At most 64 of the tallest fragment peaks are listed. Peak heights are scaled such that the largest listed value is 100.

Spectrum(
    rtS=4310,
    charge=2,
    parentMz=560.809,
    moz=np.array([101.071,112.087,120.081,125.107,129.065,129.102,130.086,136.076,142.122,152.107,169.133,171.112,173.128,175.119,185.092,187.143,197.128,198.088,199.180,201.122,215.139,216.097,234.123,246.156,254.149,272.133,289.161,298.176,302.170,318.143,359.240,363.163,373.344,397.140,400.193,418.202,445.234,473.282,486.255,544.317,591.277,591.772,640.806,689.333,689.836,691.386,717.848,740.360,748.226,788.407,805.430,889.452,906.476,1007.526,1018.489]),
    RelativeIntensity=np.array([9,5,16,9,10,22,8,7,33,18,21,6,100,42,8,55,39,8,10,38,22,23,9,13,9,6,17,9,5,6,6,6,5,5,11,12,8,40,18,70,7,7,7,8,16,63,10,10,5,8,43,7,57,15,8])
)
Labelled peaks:
175.119 → y1
246.156 → y2
359.240 → y3
473.282 → y4
544.317 → y5
691.386 → y6
805.430 → y7
906.476 → y8
1007.526 → y9
215.139 → b2
788.407 → y7-NH3
889.452 → y8-NH3
445.234 → y8-NH3²⁺
197.128 → b2-H2O
298.176 → b3-H2O
187.143 → a2
198.088 → int. TN-H2O
216.097 → int. TN
363.163 → int. TNF
112.087 → imm(R-NH3)
120.081 → imm(F)
Leading candidate: LTTNFANLAR, 0.95
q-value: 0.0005
Neutral mass: 1119.603 Da

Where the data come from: Protease used: trypsin. The instrument was Q Exactive, and the fragmentation method was HCD.